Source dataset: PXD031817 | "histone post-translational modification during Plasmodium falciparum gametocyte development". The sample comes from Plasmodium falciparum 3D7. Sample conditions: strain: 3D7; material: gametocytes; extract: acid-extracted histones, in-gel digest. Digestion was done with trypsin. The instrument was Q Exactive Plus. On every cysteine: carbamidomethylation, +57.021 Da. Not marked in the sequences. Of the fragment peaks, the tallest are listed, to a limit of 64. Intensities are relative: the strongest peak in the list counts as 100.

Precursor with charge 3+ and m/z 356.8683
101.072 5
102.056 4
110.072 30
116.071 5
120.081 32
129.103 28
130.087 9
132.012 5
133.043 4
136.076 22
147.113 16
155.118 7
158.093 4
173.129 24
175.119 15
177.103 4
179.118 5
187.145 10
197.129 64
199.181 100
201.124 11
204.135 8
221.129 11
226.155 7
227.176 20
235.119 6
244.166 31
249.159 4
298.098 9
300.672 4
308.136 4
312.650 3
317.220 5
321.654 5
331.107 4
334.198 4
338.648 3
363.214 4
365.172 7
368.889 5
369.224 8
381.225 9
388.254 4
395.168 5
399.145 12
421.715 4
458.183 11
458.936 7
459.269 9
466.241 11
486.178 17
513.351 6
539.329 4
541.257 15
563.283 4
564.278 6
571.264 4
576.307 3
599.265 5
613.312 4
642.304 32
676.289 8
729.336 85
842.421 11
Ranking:
#1 IILSTCHPK - 99%
Molecular formula: C47H81N13O13S
Theoretical neutral mass: 1067.5798 Da
Precursor error: +3.1 ppm
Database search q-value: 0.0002
From protein: Hsp70-Hsp90 organising protein (HOP, Q8ILC1)
Species: Plasmodium falciparum
Assigned peaks: 110.072 H immonium, 129.103 y1-H2O, 130.087 y1-NH3, 133.043 C(cam) immonium, 147.113 y1, 173.129 int LS-CO, 199.181 a2, 201.124 int LS, 226.155 y2-H2O, 227.176 b2, 235.119 int HP, 244.166 y2, 298.098 int CH, 312.650 y5-H2O++, 321.654 y5++, 363.214 y3-H2O, 365.172 y6++, 381.225 y3, 399.145 int TCH, 421.715 y7++, 486.178 int STCH, 541.257 y4, 642.304 y5, 729.336 y6, 842.421 y7